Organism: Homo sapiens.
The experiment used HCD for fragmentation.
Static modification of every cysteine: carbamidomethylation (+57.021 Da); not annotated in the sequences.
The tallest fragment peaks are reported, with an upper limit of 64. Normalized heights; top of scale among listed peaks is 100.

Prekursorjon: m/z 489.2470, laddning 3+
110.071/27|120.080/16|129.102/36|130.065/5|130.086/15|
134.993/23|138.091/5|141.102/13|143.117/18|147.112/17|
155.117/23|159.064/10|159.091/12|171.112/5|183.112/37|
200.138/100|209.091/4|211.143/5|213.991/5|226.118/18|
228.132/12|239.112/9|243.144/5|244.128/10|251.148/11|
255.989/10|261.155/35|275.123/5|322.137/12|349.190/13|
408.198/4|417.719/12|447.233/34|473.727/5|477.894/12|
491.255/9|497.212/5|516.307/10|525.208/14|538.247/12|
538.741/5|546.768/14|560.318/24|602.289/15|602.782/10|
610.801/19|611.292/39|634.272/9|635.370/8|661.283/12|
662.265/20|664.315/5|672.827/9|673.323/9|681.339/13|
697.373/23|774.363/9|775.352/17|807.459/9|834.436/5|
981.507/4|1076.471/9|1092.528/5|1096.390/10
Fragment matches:
- y1 +K, 147.112
- y2 +N, 261.155
- y3 +W, 447.233
- y4 +L, 560.318
- y5 +H, 697.373
- y5++, 349.190
- y6 +H, 834.436
- y6++, 417.719
- y7 +F, 981.507
- y7++, 491.255
- b2 +NL, 228.132
- y1-H2O, 129.102
- y1-NH3, 130.086
- y2-H2O, 243.144
- y2-NH3, 244.128
- y8-H2O, 1092.528
- y8-H2O++, 546.768
- y9-H2O++, 610.801
- y9-NH3++, 611.292
- a2, 200.138
- int. HL, 251.148
- int. HH, 275.123
- H immonium, 110.071
- F immonium, 120.080
- W immonium, 159.091
Match: NLQEFHHLWNK (near certain)
Modified residues: none; Error: -4.8 ppm; Bonds covered: 8 of 10; Species: Homo sapiens; Precursor neutral mass: 1464.719 Da